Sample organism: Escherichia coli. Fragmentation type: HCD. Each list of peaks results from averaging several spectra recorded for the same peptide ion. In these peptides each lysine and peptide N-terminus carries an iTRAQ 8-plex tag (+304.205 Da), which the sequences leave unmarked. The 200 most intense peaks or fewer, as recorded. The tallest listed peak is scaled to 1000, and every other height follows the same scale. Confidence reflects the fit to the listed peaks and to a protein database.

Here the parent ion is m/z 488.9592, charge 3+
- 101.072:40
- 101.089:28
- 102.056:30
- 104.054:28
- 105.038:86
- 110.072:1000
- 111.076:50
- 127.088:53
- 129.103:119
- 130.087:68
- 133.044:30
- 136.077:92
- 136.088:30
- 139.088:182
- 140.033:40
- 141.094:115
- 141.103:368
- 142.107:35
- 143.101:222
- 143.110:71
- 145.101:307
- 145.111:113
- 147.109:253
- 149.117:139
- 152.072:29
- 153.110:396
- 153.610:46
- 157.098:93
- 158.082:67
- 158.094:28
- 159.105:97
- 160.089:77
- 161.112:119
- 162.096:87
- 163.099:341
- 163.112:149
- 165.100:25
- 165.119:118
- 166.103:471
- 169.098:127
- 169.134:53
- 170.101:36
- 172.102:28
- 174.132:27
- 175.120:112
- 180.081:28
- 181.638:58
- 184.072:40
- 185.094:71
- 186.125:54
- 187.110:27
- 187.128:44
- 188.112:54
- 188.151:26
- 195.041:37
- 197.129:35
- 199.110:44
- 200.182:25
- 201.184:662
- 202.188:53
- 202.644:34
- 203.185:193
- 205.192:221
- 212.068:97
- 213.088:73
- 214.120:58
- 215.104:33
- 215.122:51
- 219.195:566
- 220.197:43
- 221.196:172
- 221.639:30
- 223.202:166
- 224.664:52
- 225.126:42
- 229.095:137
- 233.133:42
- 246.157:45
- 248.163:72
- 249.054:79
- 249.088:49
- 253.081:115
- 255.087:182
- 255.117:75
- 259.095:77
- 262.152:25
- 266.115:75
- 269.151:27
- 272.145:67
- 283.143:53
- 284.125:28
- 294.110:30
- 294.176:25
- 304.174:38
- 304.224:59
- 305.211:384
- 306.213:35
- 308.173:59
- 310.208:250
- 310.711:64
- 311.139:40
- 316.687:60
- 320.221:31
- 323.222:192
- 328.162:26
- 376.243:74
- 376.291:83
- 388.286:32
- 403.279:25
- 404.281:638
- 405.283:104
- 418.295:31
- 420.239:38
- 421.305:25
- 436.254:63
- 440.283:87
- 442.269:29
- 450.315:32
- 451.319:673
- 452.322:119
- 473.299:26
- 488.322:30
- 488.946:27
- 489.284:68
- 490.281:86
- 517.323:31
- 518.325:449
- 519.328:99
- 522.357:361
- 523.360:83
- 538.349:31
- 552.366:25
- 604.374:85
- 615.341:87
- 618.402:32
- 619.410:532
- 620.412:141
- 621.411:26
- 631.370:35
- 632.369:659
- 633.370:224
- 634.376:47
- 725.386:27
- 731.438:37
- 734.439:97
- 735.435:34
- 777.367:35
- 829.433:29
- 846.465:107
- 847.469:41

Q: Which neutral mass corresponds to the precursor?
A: 1463.856 Da = 3 × (m/z − 1.00728).

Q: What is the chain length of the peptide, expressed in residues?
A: Its length is 8 residues.

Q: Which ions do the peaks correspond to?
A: y1 (451.319), y2 (522.357), y3 (619.410), y3^2+ (310.208), y4 (734.439), b1 (404.281), b2 (518.325), b3 (632.369), b4 (731.438), b5 (846.465), b3-17 (615.341), b5-17 (829.433), a1 (376.291), a3 (604.374), internal DPA (284.125), internal NNV (328.162), tag ion (305.211), tag ion isotope (306.213), y3^2+ isotope (310.711), b1 isotope (405.283), y1 isotope (452.322), b2 isotope (519.328), y2 isotope (523.360), y3 isotope (620.412), y3 2nd isotope (621.411), b3 isotope (633.370), b3 2nd isotope (634.376), y4 isotope (735.435), b5 isotope (847.469)

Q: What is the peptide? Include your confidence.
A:
- VNNVDPAK: very strong

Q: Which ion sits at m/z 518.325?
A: The signal at m/z 518.325 is annotated b2: the first 2 residues (VN), charge 1+.

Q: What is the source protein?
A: Phosphate acetyltransferase (pta, P0A9M8), residues 201 to 208.

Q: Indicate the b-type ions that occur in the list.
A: b1, b2, b3, b4 and b5.